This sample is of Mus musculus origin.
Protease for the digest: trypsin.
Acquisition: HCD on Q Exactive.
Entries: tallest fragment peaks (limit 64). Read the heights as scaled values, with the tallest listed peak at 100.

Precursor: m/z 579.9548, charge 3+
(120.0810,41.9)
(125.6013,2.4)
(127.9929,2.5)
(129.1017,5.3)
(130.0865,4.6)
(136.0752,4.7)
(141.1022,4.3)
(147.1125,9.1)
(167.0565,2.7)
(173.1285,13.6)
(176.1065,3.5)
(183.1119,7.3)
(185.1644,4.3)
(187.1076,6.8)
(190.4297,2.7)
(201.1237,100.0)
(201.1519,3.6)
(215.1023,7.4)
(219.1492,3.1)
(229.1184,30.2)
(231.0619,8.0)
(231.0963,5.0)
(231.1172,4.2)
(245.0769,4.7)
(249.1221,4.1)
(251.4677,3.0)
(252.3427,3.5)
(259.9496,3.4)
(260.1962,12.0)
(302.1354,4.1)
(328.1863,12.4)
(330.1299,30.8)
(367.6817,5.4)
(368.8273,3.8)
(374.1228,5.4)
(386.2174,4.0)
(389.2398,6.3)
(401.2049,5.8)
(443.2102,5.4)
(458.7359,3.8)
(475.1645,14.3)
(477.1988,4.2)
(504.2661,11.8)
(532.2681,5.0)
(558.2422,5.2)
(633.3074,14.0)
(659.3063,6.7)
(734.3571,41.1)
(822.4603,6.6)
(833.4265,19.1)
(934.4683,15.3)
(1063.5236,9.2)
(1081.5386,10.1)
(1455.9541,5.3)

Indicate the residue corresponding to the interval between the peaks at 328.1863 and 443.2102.
The residue mass of aspartate (D) is 115.0269, which matches the gap of 115.0239.

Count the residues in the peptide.
15 residues.

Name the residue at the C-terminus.
K (lysine).

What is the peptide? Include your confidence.
DLVDDVFTVTEDEIK (confidence 99%)

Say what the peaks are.
120.08 imm(F)
129.10 y_1-H2O
130.09 y_1-NH3
147.11 y_1
187.11 int VD-CO
201.12 a_2
215.10 int VD
229.12 b_2
231.06 int DD
231.10 int TE
245.08 int ED
249.12 int FT
260.20 y_2
328.19 b_3
330.13 int VDD
367.68 y_6++
389.24 y_3
443.21 b_4
458.74 y_8-H2O++
475.16 int TEDE
477.20 int DDVF
504.27 y_4
532.27 y_9-H2O++
558.24 b_5
633.31 y_5
734.36 y_6
833.43 y_7
934.47 y_8
1063.52 y_9-H2O
1081.54 y_9

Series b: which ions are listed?
b2, b3, b4 and b5.